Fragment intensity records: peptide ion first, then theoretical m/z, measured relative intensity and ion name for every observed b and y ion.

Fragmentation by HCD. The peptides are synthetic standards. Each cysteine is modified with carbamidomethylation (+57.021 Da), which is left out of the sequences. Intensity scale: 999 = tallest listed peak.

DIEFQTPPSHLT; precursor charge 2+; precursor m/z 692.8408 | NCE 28
(229.118,270) b2
(233.150,10) y2
(326.177,20) y6^2+
(358.161,390) b3
(370.208,40) y3
(457.241,10) y4
(505.229,90) b4
(514.264,10) y9^2+
(554.293,90) y5
(651.346,999) y6
(734.336,100) b6
(752.394,320) y7
(880.452,60) y8
(1027.521,130) y9
(1156.563,60) y10

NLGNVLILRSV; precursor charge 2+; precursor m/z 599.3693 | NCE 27
(205.118,30) y2
(228.134,370) b2
(285.156,100) b3
(361.219,130) y3
(399.199,120) b4
(474.303,280) y4
(497.314,40) b9^2+
(498.267,220) b5
(542.348,20) y10^2+
(587.388,330) y5
(611.351,50) b6
(700.472,759) y6
(724.435,30) b7
(799.540,210) y7
(913.583,200) y8
(970.604,999) y9
(993.620,20) b9

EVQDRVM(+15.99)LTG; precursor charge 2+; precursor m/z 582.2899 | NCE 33
(229.118,190) b2
(346.692,60) y6^2+
(357.177,40) b3
(468.234,100) y8^2+
(472.204,80) b4
(692.376,539) y6
(807.403,999) y7
(935.461,669) y8

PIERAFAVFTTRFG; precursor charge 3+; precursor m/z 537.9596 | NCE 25
(211.144,60) b2
(223.108,30) y2
(284.166,20) b5^2+
(291.156,50) y5^2+
(357.700,150) b6^2+
(364.690,340) y6^2+
(393.219,539) b7^2+
(414.224,70) y7^2+
(442.753,639) b8^2+
(480.257,300) y4
(496.288,10) b4
(516.287,190) b9^2+
(566.811,60) b10^2+
(567.325,50) b5
(581.304,859) y5
(636.846,20) y11^2+
(695.385,50) b12^2+
(701.367,490) y12^2+
(714.393,80) b6
(728.373,999) y6
(757.909,280) y13^2+
(785.430,679) b7
(827.441,130) y7
(884.499,569) b8
(898.478,40) y8
(1031.567,50) b9

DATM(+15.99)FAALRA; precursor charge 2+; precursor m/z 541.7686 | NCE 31
(187.071,260) b2
(246.156,160) y2
(288.119,170) b3
(359.240,150) y3
(398.213,140) y7^2+
(430.277,360) y4
(435.154,70) b4
(448.737,300) y8^2+
(501.314,629) y5
(648.383,999) y6
(795.418,350) y7
(896.466,140) y8

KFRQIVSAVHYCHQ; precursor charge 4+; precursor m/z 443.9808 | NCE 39
(147.076,999) y1
(280.669,62) b4^2+
(284.135,728) y2
(337.211,74) b5^2+
(372.648,419) y5^2+
(430.261,74) b7^2+
(444.166,432) y3
(465.780,148) b8^2+
(501.217,123) y8^2+
(515.314,123) b9^2+
(548.940,49) y13^3+
(560.330,111) b4
(583.843,86) b10^2+
(607.229,407) y4
(673.414,74) b5
(744.288,358) y5
(930.552,136) b8
(1029.620,99) b9

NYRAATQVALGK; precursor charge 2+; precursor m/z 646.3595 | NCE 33
(147.113,340) y1
(204.134,999) y2
(278.114,30) b2
(317.218,529) y3
(388.255,350) y4
(403.201,260) b7^2+
(434.215,70) b3
(452.735,450) b8^2+
(487.324,80) y5
(488.254,220) b9^2+
(505.252,20) b4
(507.806,20) y10^2+
(576.289,70) b5
(589.338,30) y11^2+
(615.382,20) y6
(677.337,60) b6
(716.430,30) y7
(787.467,20) y8
(805.395,569) b7
(858.504,70) y9
(904.464,360) b8
(975.501,859) b9
(1088.585,529) b10
(1145.606,260) b11